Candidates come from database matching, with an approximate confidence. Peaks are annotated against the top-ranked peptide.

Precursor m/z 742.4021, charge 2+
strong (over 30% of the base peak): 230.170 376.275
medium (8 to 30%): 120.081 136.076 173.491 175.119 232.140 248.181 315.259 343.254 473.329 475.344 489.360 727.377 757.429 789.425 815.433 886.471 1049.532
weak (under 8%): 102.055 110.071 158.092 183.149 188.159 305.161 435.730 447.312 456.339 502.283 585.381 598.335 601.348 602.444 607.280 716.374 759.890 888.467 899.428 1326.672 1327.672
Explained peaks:
- 230.17: cleaved tag
- 175.12: y1+
- 727.38: y5+
- 343.25: b1+
- 136.08: imm. Y
- 757.43: b5+
- 120.08: imm. F
- 886.47: b6+
- 315.26: a1+
- 1049.53: b7+
- 456.34: b2+
- 305.16: y2-NH3+
- 899.43: y7+
- 598.34: y4+
- 102.06: imm. E
- 158.09: y1-NH3+
- 585.38: b3+
Best match: (tmt)-LIEGN(deam)EYIFR - 0.50; alternatively (tmt)-LLEGN(deam)EYIFR - 0.50
These differ only by I and L, which have the same mass.

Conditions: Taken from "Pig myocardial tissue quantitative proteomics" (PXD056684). Organism: Sus scrofa domesticus. Conditions of this sample: strain: Large White; material: myocardial tissue. Digestion: trypsin. Acquisition details: instrument Orbitrap Fusion, fragmentation HCD.